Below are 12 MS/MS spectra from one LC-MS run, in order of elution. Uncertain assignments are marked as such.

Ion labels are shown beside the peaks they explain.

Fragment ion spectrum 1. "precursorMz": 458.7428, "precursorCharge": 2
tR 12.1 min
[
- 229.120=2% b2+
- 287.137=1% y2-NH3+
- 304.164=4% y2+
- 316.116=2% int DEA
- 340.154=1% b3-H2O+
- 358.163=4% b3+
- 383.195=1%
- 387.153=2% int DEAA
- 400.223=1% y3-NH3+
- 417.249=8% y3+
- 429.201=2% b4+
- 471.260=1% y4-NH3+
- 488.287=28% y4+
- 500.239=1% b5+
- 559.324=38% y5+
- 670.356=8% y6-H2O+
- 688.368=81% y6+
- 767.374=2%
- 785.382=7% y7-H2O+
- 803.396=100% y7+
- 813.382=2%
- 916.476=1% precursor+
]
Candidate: LDEAAIER
Confidence in the match: 99%
Error: +5.3 ppm; Residues the ladder does not order: E7-R8

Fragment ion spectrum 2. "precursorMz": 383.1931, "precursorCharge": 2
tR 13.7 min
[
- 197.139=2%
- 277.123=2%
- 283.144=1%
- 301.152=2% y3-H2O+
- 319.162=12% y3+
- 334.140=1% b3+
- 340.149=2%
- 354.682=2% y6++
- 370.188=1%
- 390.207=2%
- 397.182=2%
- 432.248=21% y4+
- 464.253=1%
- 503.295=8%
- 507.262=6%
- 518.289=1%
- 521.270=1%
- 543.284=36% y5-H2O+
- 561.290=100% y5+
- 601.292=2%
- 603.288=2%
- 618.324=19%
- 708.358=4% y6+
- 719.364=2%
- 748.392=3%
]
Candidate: GFEIDGK
Confidence in the match: 98%
Error: +1.5 ppm; Residues the ladder does not order: D5-K7

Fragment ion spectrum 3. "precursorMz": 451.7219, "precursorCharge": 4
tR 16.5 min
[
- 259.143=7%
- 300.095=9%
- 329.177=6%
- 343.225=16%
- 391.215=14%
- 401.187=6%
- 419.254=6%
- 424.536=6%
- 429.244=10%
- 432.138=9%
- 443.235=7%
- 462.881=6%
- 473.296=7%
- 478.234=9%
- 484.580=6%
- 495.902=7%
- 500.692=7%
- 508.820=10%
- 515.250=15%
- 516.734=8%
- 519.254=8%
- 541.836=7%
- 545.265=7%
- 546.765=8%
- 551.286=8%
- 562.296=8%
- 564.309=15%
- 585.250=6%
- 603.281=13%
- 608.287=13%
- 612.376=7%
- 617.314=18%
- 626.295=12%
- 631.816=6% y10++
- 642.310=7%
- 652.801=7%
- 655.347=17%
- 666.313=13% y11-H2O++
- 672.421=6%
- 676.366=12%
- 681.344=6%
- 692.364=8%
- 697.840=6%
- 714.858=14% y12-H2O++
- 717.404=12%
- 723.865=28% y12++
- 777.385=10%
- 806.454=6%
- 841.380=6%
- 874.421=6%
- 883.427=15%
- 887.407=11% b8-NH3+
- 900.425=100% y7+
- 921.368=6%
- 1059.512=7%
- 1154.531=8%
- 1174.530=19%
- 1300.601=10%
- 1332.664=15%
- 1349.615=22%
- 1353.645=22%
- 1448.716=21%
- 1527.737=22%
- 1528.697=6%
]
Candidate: IEDPSSFKPEDHFQK
Confidence in the match: 60%

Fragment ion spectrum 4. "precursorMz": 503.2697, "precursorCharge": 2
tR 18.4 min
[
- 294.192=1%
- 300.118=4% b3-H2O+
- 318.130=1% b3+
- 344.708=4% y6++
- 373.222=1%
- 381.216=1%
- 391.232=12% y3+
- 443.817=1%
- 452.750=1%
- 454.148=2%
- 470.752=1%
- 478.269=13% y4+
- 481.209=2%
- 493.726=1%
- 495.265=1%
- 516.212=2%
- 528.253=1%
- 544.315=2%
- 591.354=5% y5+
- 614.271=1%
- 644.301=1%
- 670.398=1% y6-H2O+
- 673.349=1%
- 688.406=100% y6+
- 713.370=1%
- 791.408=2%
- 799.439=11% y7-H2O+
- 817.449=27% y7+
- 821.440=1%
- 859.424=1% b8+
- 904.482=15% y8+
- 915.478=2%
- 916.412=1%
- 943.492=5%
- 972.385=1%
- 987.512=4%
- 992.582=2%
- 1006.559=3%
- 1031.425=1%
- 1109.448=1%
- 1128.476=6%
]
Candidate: TSEPISPFK
Confidence in the match: 99%
Error: +6.9 ppm; Residues the ladder does not order: P7-F8

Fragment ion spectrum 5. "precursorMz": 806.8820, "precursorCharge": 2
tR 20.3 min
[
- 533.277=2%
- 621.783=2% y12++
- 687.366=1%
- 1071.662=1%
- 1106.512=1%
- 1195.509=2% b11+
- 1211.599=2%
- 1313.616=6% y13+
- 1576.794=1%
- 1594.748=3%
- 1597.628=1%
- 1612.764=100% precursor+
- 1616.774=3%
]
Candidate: WIAHGGDDDIDAISK
Confidence in the match: 60%

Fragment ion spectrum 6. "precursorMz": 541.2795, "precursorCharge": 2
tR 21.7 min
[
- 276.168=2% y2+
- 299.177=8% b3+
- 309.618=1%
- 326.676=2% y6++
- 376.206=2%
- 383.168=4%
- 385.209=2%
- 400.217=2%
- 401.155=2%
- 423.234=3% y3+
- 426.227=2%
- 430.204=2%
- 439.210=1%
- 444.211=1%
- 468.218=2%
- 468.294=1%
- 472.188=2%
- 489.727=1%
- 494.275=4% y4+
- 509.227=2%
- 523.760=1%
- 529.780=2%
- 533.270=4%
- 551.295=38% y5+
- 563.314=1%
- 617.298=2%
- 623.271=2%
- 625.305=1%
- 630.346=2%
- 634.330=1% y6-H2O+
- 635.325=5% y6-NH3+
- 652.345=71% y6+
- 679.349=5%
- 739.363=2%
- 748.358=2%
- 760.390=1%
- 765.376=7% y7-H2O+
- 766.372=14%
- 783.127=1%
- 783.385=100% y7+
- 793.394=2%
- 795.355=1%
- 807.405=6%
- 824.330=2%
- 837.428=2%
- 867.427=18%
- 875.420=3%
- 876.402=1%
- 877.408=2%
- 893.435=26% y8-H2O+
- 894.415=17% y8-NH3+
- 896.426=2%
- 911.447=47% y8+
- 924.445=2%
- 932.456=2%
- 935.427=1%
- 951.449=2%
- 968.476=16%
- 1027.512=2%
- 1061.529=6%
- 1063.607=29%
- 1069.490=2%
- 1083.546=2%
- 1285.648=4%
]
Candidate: GLQMTGAFTR
Confidence in the match: 99%
Error: +5.4 ppm; Source protein: Beta-adaptin protein C (AM587_10008994, W2P8X7); Location: 697-706; Protein's organism: Phytophthora nicotianae; Residues the ladder does not order: G1-L2, T9-R10

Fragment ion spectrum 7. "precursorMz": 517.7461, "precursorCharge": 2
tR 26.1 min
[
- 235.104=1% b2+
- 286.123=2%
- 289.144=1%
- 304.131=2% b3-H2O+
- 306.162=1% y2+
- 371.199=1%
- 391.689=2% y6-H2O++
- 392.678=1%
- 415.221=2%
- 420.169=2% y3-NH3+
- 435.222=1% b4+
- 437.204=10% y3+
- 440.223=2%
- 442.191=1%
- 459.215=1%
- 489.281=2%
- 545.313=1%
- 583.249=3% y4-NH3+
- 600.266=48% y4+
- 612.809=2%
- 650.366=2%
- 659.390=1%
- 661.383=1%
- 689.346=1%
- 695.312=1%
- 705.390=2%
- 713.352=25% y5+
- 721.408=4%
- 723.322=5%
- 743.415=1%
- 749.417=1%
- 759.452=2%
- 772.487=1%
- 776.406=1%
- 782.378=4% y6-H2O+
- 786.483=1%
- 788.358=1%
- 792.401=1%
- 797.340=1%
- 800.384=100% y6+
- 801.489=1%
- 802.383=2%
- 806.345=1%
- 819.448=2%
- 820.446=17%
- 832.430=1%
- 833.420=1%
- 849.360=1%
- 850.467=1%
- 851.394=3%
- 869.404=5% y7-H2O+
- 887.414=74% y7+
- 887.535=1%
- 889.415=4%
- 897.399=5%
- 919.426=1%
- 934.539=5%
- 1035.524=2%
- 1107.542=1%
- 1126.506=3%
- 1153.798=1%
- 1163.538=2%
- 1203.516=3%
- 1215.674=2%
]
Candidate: FSSLYMMR
Confidence in the match: 99%
Error: +5.0 ppm; Residues the ladder does not order: M7-R8

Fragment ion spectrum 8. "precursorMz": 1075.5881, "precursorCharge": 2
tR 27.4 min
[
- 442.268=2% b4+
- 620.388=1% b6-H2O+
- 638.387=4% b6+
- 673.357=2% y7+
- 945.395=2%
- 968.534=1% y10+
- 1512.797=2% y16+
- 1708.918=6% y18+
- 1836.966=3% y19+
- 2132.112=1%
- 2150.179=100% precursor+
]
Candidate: LTVQPVPTSATSPVVSPSSAPK
Confidence in the match: 60%

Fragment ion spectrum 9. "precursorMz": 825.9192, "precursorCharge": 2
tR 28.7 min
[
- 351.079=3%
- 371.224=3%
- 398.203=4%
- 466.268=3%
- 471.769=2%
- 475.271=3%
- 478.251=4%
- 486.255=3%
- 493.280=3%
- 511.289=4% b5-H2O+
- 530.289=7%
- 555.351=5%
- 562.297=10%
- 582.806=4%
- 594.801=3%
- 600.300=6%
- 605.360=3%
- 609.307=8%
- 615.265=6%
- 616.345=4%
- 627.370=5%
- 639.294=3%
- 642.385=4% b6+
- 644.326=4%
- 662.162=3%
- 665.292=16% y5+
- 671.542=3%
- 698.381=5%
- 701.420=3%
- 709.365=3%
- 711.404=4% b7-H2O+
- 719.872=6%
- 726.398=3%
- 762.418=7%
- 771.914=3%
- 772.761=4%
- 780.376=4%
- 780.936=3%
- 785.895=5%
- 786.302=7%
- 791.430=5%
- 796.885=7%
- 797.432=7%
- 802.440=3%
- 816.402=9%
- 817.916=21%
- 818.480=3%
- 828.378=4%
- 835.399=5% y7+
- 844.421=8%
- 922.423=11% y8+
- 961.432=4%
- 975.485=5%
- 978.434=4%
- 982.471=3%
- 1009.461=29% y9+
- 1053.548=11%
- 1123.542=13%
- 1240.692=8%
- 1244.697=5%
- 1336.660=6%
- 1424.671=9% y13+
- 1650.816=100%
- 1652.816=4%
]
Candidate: LISNTLSSGLDDYPR
Confidence in the match: 90%
Error: -1.3 ppm; Residues the ladder does not order: S3-L6, G9-L10, D11-R15

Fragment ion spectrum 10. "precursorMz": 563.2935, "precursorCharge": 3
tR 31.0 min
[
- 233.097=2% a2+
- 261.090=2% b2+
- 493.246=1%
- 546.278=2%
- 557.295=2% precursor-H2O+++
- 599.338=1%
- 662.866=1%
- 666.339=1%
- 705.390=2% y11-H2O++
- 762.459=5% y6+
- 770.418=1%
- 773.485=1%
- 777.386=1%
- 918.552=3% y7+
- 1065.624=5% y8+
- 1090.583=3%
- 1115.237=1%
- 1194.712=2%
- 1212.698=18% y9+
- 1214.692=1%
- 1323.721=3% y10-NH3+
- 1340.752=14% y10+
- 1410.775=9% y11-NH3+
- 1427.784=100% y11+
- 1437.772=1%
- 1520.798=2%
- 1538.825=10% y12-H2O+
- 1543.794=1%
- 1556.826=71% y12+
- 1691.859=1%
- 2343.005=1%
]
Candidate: MESQFFRPLTIYR
Confidence in the match: 99%
Error: +2.1 ppm; Residues the ladder does not order: P8-R13

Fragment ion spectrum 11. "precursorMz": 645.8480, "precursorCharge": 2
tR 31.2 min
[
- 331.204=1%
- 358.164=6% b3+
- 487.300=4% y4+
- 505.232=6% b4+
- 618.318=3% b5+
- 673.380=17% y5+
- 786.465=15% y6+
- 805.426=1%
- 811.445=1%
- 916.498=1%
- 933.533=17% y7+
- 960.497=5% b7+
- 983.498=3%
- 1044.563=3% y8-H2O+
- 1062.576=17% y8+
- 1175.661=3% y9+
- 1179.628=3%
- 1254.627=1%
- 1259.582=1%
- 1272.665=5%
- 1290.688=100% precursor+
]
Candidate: DLEFIWRPSK
Confidence in the match: 99%
Error: +3.6 ppm; Residues the ladder does not order: P8-K10

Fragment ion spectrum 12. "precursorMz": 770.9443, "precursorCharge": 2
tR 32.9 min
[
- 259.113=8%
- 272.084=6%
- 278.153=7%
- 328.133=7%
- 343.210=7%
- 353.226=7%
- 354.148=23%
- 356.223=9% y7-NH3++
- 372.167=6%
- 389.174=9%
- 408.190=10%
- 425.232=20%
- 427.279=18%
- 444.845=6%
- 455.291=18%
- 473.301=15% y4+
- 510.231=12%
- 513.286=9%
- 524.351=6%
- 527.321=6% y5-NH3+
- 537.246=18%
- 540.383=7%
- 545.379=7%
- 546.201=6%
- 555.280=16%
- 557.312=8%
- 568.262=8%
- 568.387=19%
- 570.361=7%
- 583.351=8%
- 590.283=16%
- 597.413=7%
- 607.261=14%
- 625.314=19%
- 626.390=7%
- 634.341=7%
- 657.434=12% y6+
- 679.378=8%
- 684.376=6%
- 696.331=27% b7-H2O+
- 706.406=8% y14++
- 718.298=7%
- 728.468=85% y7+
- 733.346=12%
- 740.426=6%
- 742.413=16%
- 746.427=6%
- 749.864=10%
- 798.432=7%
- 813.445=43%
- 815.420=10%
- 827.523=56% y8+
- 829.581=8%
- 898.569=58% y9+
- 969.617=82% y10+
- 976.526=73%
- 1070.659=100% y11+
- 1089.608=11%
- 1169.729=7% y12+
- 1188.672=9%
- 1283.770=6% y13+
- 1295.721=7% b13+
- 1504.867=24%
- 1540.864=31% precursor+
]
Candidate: EQNVTAAVAIANIVK
Confidence in the match: 99%
Error: +7.8 ppm; Residues the ladder does not order: I10-A11, N12-I13, V14-K15

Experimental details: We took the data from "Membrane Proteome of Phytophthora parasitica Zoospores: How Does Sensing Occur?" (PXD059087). The sample under study is from Phytophthora nicotianae. Recorded for this sample: material: zoospore flagella membrane fraction; time: zoospore stage; medium: V8 liquid medium, then 2% water agar for 7 days, zoospores released in water; extract: membrane-enriched (Mem-PER), SDS-PAGE gel band in-gel tryptic digest. Proteins were digested with trypsin. Acquisition was done on timsTOF Pro.